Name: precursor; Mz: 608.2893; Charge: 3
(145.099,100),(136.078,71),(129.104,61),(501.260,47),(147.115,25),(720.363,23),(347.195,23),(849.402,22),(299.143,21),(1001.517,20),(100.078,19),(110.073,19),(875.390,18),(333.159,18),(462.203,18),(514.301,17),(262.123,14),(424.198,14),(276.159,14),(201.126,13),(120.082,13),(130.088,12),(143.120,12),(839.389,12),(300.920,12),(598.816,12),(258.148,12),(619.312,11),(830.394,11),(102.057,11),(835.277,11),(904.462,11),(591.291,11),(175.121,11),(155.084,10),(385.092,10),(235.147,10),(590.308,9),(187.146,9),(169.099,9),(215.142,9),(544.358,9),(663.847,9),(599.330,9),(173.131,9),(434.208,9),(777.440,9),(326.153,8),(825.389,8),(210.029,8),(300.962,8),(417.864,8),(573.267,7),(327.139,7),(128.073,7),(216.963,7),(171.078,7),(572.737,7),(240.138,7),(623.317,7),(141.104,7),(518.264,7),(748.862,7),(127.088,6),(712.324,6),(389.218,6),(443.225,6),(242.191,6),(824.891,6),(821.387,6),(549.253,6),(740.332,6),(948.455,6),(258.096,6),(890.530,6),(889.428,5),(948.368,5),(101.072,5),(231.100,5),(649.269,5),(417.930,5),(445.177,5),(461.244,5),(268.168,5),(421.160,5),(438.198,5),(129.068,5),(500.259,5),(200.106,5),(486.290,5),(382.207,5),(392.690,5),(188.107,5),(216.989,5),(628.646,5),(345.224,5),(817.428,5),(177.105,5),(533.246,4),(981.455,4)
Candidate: YYKPC(+57.02)YVETTENQK
Probability: 99%
Runners-up: none close
Formula: C81H119N19O27S; Precursor neutral mass: 1821.846 Da
Marked peaks: 101.07 [imm Q], 102.06 [imm E], 129.10 [y1-H2O], 130.09 [y1-NH3], 136.08 [imm Y], 147.12 [y1], 258.15 [y2-NH3], 299.14 [a2], 327.14 [b2], 389.22 [y3], 421.16 [int(PC(+57.02)Y)], 438.20 [b6++], 500.26 [y4-H2O], 518.26 [y4], 549.25 [int(YKPC(+57.02))], 619.31 [y5], 712.32 [b5], 720.36 [y6], 748.86 [y12++], 821.39 [y13-H2O++], 830.39 [y13++], 849.40 [y7], 875.39 [b6]

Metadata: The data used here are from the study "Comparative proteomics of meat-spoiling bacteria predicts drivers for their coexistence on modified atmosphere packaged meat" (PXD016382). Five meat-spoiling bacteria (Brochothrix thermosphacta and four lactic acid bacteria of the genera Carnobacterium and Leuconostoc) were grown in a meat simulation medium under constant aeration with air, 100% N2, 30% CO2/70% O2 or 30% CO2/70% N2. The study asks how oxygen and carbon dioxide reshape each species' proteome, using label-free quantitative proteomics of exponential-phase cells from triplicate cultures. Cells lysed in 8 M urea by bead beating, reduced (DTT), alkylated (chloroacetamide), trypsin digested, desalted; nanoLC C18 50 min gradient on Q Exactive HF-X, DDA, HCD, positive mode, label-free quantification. Recorded for this sample: material: bacterial cells; medium: meat simulation medium; time: exponential growth phase. The sample was digested using trypsin. Mass spectrometer: Q Exactive HF-X. Fragmentation method: HCD.